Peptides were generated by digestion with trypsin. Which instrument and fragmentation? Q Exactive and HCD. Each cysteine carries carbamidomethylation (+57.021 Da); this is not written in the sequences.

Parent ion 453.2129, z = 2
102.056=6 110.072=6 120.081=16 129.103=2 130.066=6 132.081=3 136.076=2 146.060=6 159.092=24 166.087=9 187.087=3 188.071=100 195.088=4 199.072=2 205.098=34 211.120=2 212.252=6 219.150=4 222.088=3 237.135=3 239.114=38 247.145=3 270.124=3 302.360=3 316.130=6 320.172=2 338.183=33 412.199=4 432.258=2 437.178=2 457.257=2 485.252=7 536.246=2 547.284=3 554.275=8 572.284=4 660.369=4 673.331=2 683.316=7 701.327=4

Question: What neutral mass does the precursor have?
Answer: Multiplying (m/z − 1.00728) by 2 gives a neutral mass of 904.411 Da.

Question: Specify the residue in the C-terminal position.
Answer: That is tryptophan (W).

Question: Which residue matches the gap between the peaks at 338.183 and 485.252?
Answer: Delta = 147.069; match: phenylalanine (F) (residue mass 147.068).

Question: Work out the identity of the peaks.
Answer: 205.10 y1 | 239.11 b2 | 338.18 b3 | 485.25 b4 | 572.28 b5 | 701.33 b6 | 187.09 y1-H2O | 316.13 y2-H2O | 320.17 b3-H2O | 554.28 b5-H2O | 683.32 b6-H2O | 211.12 a2 | 457.26 a4 | 673.33 a6 | 219.15 int VF-CO | 237.14 int HV | 247.15 int VF | 102.06 imm(E) | 110.07 imm(H) | 120.08 imm(F) | 159.09 imm(W)

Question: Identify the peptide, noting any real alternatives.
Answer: THVFSEW
Conf.: almost certain

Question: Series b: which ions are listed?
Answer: b2, b3, b4, b5 and b6.

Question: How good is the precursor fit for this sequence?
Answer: The theoretical m/z is 453.2112, which gives an error of +3.7 ppm.